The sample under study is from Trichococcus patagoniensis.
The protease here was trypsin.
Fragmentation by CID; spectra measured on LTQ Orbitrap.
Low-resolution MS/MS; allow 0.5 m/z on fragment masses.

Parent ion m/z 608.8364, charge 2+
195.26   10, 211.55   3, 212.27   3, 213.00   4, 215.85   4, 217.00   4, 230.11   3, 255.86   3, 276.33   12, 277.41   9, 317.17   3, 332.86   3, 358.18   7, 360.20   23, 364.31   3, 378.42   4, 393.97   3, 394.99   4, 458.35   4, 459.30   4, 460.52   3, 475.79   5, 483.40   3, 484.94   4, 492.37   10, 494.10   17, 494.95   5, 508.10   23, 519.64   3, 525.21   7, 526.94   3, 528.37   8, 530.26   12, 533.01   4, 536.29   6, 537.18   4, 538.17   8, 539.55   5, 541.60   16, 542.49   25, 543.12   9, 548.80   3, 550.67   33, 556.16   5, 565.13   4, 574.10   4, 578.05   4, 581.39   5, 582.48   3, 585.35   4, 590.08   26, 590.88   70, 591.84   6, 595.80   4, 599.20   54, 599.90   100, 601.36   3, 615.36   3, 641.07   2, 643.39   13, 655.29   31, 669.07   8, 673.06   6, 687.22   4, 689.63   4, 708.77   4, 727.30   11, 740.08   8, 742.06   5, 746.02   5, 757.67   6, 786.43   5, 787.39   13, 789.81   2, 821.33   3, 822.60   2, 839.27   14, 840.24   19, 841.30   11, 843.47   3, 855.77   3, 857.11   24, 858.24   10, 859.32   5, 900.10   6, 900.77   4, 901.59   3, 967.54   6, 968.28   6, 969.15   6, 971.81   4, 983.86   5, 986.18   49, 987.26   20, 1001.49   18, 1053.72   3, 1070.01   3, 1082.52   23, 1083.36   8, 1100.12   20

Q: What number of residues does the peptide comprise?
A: Length: 13 residues.

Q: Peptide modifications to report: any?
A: No modifications to list.

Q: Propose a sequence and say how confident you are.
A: SQTGTVIAVGAGR
Chance of being right: 99%
Competing matches: none

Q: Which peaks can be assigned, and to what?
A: 599.90: precursor-18^2+, 360.20: y4, 1001.49: y11, 643.39: y7, 530.26: y6, 492.37: y11-18^2+, 967.54: b11-18, 843.47: y9, 317.17: b3

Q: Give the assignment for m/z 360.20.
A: At m/z 360.20 the ion is y4, which denotes the last 4 residues (GAGR), charge 1+.

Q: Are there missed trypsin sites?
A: None were missed.

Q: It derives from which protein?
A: Co-chaperonin GroES (groES, A0A2T5I8C8), residues 34 to 46.